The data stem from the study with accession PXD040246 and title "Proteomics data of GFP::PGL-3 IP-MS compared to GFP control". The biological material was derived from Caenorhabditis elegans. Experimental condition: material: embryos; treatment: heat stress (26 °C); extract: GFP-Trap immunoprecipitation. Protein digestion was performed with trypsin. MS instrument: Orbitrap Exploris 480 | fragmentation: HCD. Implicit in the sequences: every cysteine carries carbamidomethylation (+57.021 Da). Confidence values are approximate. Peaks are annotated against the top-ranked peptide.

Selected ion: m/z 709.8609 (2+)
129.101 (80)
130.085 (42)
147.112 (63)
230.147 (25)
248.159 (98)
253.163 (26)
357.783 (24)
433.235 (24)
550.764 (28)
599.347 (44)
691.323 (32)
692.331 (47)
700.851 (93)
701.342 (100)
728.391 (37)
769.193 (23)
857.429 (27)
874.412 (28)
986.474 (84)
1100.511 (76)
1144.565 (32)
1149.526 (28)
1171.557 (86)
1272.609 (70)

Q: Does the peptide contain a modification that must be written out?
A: No reportable modification.

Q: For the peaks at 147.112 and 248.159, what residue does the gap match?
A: The observed gap, 101.047, agrees with the residue mass of threonine (T), 101.048.

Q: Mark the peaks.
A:
  129.101 y1-H2O+
  130.085 y1-NH3+
  147.112 y1+
  230.147 y2-H2O+
  248.159 y2+
  253.163 b2-NH3+
  433.235 y4+
  550.764 b9++
  599.347 b5+
  691.323 y6+
  700.851 precursor-H2O++
  701.342 precursor-NH3++
  728.391 b6+
  857.429 b7+
  986.474 b8+
  1100.511 b9+
  1149.526 y10+
  1171.557 b10+
  1272.609 b11+

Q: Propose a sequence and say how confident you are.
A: LRTEVEEENATK
Probability: 0.99

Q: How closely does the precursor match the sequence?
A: We calculate m/z 709.8597, so the error is +1.7 ppm.

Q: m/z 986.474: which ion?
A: What appears at m/z 986.474 is b8+, namely the first 8 residues (LRTEVEEE), charge 1+.

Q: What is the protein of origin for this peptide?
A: TPR_REGION domain-containing protein (ttc-37, Q9BKR2), residues 1092 to 1103.